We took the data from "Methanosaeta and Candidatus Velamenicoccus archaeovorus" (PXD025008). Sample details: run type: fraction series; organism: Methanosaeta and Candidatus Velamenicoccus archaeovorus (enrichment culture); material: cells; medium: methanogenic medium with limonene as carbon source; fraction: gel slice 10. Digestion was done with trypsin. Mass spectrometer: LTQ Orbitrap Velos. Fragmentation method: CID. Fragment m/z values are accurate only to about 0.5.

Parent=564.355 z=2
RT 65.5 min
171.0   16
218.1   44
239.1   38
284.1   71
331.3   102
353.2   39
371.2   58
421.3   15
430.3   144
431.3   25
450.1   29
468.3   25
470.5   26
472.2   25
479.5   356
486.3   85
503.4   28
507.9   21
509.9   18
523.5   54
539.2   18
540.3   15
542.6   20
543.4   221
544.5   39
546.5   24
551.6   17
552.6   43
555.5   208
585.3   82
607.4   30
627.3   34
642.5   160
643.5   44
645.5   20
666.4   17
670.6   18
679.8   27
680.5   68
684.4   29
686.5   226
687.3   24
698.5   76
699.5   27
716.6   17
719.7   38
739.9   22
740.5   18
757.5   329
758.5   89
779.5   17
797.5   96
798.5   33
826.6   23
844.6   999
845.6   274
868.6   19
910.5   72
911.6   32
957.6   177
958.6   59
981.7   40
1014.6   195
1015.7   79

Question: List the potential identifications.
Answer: LGISDVIVLAK
Estimated probability: 0.99

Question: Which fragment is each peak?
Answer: 218.1 (y2) | 284.1 (b3) | 331.3 (y3) | 353.2 (b4-18) | 371.2 (b4) | 430.3 (y4) | 431.3 (y4 iso1) | 468.3 (b5-18) | 479.5 (y9^2+) | 486.3 (b5) | 507.9 (y10^2+) | 543.4 (y5) | 544.5 (y5 iso1) | 555.5 (precursor-18^2+) | 585.3 (b6) | 642.5 (y6) | 643.5 (y6 iso1) | 680.5 (b7-18) | 698.5 (b7) | 699.5 (b7 iso1) | 757.5 (y7) | 758.5 (y7 iso1) | 779.5 (b8-18) | 797.5 (b8) | 798.5 (b8 iso1) | 826.6 (y8-18) | 844.6 (y8) | 845.6 (y8 iso1) | 910.5 (b9) | 911.6 (b9 iso1) | 957.6 (y9) | 958.6 (y9 iso1) | 981.7 (b10) | 1014.6 (y10) | 1015.7 (y10 iso1)